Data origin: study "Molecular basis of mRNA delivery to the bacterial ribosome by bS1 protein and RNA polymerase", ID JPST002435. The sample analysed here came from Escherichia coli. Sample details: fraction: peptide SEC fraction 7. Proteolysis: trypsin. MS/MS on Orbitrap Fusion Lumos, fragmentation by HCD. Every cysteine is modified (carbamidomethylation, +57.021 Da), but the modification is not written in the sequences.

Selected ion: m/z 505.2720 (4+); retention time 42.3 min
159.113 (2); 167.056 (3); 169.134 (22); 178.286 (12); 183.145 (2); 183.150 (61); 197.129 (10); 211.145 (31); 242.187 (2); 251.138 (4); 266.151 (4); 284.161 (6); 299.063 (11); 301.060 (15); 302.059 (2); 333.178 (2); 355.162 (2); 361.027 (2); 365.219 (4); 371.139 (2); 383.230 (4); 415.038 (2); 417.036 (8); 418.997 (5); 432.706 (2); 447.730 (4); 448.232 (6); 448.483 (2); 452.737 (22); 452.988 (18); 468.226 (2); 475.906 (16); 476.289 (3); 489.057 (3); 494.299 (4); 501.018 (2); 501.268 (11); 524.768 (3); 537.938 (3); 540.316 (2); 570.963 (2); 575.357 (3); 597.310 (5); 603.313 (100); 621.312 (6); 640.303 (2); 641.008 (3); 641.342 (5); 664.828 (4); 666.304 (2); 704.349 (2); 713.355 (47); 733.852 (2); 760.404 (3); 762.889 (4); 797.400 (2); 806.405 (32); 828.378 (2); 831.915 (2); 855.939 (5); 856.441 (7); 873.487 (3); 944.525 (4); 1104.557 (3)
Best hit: PLPVSVPSHCALMKPAADK, secure
Chemical formula: C89H148N24O25S2 | Calculated monoisotopic mass: 2017.0489 Da | Share of listed intensity explained: 81% | Backbone bonds with an ion: 14 of 18 | Protein: Malonyl CoA-acyl carrier protein transacylase (fabD, Q8X8I7) | Organism: Escherichia coli | Precursor neutral mass: 2017.059 Da
Labelled peaks: internal PV-CO = 169.13; a2 = 183.15; internal PV = 197.13; b2 = 211.15; y5 2+ = 251.14; internal PVS-H2O = 266.15; internal PVS = 284.16; y3 = 333.18; internal PAAD = 355.16; internal PVSV = 383.23; y17 4+ = 452.74; y17 4+ iso1 = 452.99; y13 3+ = 475.91; b5-H2O = 476.29; b5 = 494.30; parent-NH3 4+ = 501.02; y5 = 501.27; y15 3+ = 537.94; y16 3+ = 570.96; b6-H2O = 575.36; y17 3+ = 603.31; y11 2+ = 621.31; y18 3+ = 641.01; y18 3+ iso1 = 641.34; y12 2+ = 664.83; internal PSHCAL = 666.30; y13-H2O 2+ = 704.35; y13 2+ = 713.36; y7 = 760.40; y14 2+ = 762.89; y15-H2O 2+ = 797.40; y15 2+ = 806.41; y16 2+ = 855.94; y16 2+ iso1 = 856.44; y8 = 873.49; y9 = 944.53; y10 = 1104.56